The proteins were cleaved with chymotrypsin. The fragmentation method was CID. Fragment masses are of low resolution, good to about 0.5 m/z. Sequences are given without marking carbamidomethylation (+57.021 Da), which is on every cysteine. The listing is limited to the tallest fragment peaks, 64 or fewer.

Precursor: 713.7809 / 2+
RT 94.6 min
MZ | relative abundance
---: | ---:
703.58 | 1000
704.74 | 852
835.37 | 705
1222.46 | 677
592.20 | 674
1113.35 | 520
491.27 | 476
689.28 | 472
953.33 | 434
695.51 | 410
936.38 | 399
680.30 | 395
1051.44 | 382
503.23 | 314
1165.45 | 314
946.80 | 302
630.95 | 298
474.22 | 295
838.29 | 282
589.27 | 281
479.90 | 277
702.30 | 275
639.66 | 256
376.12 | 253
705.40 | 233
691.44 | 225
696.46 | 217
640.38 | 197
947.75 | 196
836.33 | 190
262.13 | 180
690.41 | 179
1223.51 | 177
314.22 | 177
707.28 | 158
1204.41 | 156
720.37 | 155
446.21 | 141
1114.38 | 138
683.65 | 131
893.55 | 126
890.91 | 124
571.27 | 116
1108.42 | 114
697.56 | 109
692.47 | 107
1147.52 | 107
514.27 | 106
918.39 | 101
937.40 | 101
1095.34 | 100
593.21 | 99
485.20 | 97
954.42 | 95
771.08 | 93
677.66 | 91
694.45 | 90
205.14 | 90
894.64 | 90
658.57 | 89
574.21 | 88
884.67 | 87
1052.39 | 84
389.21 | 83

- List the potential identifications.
  TVLCDMDTDGGGW
Certainty: 90%

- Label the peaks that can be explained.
  205.14 y1 | 262.13 y2 | 376.12 y4 | 491.27 y5 | 592.20 y6 | 707.28 y7 | 838.29 y8 | 953.33 y9 | 1113.35 y10 | 314.22 b3 | 474.22 b4 | 589.27 b5 | 720.37 b6 | 835.37 b7 | 936.38 b8 | 1051.44 b9 | 1108.42 b10 | 1165.45 b11 | 1222.46 b12 | 574.21 y6-H2O | 1095.34 y10-H2O | 571.27 b5-H2O | 702.30 b6-H2O | 918.39 b8-H2O | 1147.52 b11-H2O | 1204.41 b12-H2O | 446.21 a4 | 593.21 y6 M+1 | 836.33 b7 M+1 | 937.40 b8 M+1 | 954.42 y9 M+1 | 1052.39 b9 M+1 | 1114.38 y10 M+1 | 1223.51 b12 M+1

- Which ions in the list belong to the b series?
  b3, b4, b5, b6, b7, b8, b9, b10, b11 and b12.

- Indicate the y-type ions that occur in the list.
  y1, y2, y4, y5, y6, y7, y8, y9 and y10.

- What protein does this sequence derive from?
  Ficolin-1 (FCN1, O00602), residues 143 to 155 (other genes whose proteins hold it: 1).